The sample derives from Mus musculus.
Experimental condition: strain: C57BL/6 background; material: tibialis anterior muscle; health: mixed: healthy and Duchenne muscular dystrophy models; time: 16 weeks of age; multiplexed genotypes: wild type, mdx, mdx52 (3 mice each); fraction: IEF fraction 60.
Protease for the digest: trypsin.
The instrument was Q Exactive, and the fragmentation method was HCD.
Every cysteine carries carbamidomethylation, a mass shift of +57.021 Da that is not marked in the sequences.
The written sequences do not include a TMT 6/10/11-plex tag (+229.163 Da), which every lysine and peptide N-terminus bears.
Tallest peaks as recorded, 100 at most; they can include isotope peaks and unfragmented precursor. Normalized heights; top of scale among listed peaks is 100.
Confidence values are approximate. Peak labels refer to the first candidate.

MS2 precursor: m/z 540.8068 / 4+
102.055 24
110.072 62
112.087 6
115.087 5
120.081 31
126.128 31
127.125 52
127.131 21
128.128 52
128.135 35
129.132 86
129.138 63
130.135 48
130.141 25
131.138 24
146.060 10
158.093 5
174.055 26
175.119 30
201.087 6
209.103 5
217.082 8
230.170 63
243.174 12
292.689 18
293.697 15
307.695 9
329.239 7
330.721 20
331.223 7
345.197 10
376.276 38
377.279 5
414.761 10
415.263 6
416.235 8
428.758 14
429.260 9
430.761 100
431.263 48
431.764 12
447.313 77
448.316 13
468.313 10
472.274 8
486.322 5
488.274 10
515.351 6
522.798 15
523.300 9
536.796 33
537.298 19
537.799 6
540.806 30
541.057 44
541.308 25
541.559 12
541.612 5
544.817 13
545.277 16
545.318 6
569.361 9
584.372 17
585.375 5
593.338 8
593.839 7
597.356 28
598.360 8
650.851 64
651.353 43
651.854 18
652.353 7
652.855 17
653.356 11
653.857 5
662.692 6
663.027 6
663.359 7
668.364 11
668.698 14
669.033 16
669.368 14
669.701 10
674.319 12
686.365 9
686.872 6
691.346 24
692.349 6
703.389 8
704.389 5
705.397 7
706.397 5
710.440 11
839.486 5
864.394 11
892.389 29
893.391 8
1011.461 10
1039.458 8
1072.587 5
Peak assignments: 175.119 [y1], 330.721 [y3++], 430.761 [y5++], 488.274 [y6++], 544.817 [y7++], 329.239 [b1], 243.174 [b2++], 307.695 [b3++], 428.758 [b5++], 472.274 [b6++], 1072.587 [b7], 536.796 [b7++], 593.338 [b8++], 650.851 [b9++], 686.365 [b10++], 158.093 [y1-NH3], 515.351 [y2-NH3], 468.313 [b2-NH3], 597.356 [b3-NH3], 710.440 [b4-NH3], 839.486 [b5-NH3], 540.806 [precursor++++], 102.055 [immonium E], 112.087 [immonium R-NH3], 230.170 [tag ion], 126.128 [reporter], 127.125 [reporter], 127.131 [reporter], 128.128 [reporter], 128.135 [reporter], 129.132 [reporter], 129.138 [reporter], 130.135 [reporter], 130.141 [reporter], 131.138 [reporter], 331.223 [y3++ M+1], 429.260 [b5++ M+1], 431.263 [y5++ M+1], 431.764 [y5++ M+2], 537.298 [b7++ M+1], 537.799 [b7++ M+2], 541.057 [precursor++++ M+1], 541.308 [precursor++++ M+2], 541.559 [precursor++++ M+3], 545.318 [y7++ M+1], 593.839 [b8++ M+1], 598.360 [b3-NH3 M+1], 651.353 [b9++ M+1], 651.854 [b9++ M+2], 652.353 [b9++ M+3], 686.872 [b10++ M+1]
ID: VRELESELDAEQKR
Assignment confidence: 99%
Elemental formula: C86[13C]8H160N24[15N]2O31; Precursor error: +1.3 ppm; Bonds covered: 11 of 13; From protein: Myosin, heavy polypeptide 13, skeletal muscle (Myh13, B1AR69); Taxon: Mus musculus